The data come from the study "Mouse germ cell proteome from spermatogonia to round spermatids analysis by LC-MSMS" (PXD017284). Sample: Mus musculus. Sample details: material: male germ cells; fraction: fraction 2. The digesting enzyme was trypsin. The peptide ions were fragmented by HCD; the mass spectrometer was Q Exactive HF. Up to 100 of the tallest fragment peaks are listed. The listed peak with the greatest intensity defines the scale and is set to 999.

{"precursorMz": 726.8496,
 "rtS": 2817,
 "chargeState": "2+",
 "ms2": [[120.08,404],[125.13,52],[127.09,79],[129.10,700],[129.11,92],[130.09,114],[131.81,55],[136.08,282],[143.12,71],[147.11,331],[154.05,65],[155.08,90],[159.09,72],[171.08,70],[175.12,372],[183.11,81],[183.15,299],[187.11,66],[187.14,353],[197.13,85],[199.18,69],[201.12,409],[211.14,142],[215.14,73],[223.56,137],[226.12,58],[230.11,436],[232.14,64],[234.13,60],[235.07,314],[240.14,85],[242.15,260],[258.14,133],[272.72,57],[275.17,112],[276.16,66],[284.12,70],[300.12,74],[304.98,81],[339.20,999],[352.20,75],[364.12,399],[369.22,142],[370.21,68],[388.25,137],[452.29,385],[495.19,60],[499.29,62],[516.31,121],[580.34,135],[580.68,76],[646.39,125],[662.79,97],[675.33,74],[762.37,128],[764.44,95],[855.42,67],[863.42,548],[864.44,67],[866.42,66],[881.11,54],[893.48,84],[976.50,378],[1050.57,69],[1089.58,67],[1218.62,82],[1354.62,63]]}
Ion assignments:
| m/z | ion |
|---|---|
| 175.12 | y1 +R |
| 232.14 | y2 +G |
| 675.33 | y6 |
| 762.37 | y7 +S |
| 863.42 | y8 +T |
| 976.50 | y9 +L |
| 1089.58 | y10 +L |
| 1218.62 | y11 +E |
| 235.07 | b2 +SM(ox) |
| 364.12 | b3 +E |
| 171.08 | b2-CH4SO |
| 300.12 | b3-CH4SO |
| 129.11 | immonium R |
Rank 1: SM(ox)ELLTSSLNEGR, probability 0.99
Mods: oxidation on M2; Elemental formula: C58H101N17O24S; Calculated monoisotopic mass: 1451.6926 Da; Error: -5.5 ppm; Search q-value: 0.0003; From protein: Elongation factor-like GTPase 1 (Efl1, Q8C0D5); Neutral mass: 1451.685 Da